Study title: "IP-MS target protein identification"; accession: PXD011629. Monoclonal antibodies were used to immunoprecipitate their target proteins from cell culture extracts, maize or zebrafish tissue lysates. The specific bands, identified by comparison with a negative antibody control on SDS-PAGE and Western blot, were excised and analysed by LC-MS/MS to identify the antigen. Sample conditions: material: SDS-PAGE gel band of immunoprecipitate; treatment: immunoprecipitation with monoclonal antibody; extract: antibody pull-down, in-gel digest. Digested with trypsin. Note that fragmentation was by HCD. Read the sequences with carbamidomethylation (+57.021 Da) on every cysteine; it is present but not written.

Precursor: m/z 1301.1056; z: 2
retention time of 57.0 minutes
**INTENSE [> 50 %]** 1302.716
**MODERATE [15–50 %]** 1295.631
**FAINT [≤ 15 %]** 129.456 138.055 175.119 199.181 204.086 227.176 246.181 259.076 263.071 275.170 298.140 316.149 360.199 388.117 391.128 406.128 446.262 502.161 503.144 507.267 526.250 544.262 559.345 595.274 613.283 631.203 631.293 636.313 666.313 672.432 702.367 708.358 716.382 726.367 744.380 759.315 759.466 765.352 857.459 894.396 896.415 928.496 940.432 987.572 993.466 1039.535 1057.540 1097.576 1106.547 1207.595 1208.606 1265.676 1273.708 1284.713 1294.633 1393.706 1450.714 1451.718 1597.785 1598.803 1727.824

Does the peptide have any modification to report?
Yes. To be listed: oxidation on M5.

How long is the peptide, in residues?
The peptide has 22 residues.

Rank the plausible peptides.
1. LLEEM(ox)DQEFGVSTLVEEEFGQR, 99%

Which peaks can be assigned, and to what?
175.12 y1; 360.20 y3; 507.27 y4; 636.31 y5; 765.35 y6; 894.40 y7; 993.47 y8; 1106.55 y9; 1207.60 y10; 1294.63 y11; 1393.71 y12; 1450.71 y13; 1597.79 y14; 227.18 b2; 940.43 b8-CH4SO; 199.18 a2; 388.12 int(EEM(ox)-H2O); 391.13 int(M(ox)DQ); 406.13 int(EEM(ox)); 1295.63 y11 isotope

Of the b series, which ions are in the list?
b2.

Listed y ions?
y1, y3, y4, y5, y6, y7, y8, y9, y10, y11, y12, y13 and y14.